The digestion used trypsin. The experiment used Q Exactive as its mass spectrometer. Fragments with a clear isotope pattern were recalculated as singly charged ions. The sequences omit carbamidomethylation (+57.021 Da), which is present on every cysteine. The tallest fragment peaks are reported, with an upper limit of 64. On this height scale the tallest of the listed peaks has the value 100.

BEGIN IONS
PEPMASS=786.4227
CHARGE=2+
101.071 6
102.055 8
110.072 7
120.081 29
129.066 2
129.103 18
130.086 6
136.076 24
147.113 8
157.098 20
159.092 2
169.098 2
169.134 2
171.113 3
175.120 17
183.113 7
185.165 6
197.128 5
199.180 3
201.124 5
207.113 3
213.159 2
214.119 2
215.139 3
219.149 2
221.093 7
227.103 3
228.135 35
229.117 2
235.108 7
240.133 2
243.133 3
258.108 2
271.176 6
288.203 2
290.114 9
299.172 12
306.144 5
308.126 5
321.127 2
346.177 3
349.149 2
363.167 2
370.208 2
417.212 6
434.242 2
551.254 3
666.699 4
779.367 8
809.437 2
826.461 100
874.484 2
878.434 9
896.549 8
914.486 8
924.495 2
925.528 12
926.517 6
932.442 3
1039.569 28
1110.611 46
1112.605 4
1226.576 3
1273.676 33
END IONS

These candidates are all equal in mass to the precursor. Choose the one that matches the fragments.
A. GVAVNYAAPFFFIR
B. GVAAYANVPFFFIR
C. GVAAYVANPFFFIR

B, GVAAYANVPFFFIR. Matched b and y ions stand at 5 for A, 10 for B and 8 for C.

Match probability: 0.99
Peak identities: 120.081 = F immonium, 129.103 = a2, 136.076 = Y immonium, 157.098 = b2, 169.134 = int(VP-CO), 171.113 = int(VA), 175.120 = y1, 197.128 = int(VP), 207.113 = int(AY-CO), 214.119 = int(NV), 228.135 = b3, 235.108 = int(AY), 271.176 = y2-NH3, 288.203 = y2, 299.172 = b4, 306.144 = int(AAY), 349.149 = int(YAN), 809.437 = y6-NH3, 826.461 = y6, 925.528 = y7, 1039.569 = y8, 1110.611 = y9, 1273.676 = y10